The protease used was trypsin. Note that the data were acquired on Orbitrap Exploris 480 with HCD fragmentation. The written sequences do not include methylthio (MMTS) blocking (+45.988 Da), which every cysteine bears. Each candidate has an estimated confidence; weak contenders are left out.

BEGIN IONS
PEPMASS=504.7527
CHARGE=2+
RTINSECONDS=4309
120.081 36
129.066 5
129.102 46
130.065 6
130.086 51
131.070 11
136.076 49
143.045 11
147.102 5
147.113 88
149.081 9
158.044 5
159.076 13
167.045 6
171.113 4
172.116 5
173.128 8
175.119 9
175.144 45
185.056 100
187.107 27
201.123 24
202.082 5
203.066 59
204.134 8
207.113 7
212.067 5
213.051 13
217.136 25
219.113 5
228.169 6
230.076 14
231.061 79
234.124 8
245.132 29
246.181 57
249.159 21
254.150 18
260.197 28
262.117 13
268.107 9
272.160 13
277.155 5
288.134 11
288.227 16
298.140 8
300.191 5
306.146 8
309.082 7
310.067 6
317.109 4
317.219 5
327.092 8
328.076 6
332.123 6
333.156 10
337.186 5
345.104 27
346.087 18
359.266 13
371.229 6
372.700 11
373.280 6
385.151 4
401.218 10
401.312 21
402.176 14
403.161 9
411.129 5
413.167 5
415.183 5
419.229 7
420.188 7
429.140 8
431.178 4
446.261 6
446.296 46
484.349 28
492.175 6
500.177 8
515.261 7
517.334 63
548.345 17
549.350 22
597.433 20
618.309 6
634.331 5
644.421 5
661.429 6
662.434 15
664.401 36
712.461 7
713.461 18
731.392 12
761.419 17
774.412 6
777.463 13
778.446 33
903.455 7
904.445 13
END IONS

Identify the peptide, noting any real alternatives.
DDNFASIVK (0.99)

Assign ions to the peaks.
m/z 120.081: immonium F
m/z 129.102: y1-18
m/z 130.086: y1-17
m/z 147.113: y1
m/z 203.066: a2
m/z 213.051: b2-18
m/z 228.169: y2-18
m/z 231.061: b2
m/z 246.181: y2
m/z 254.150: ASI-18 internal
m/z 272.160: ASI internal
m/z 288.134: FAS-18 internal
m/z 300.191: SIV internal
m/z 306.146: FAS internal
m/z 317.109: a3
m/z 327.092: b3-18
m/z 328.076: b3-17
m/z 333.156: NFA internal
m/z 345.104: b3
m/z 359.266: y3
m/z 371.229: ASIV internal
m/z 419.229: FASI internal
m/z 420.188: NFAS internal
m/z 446.296: y4
m/z 492.175: b4
m/z 517.334: y5
m/z 664.401: y6
m/z 761.419: y7-17
m/z 778.446: y7

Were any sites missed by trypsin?
No missed cleavages.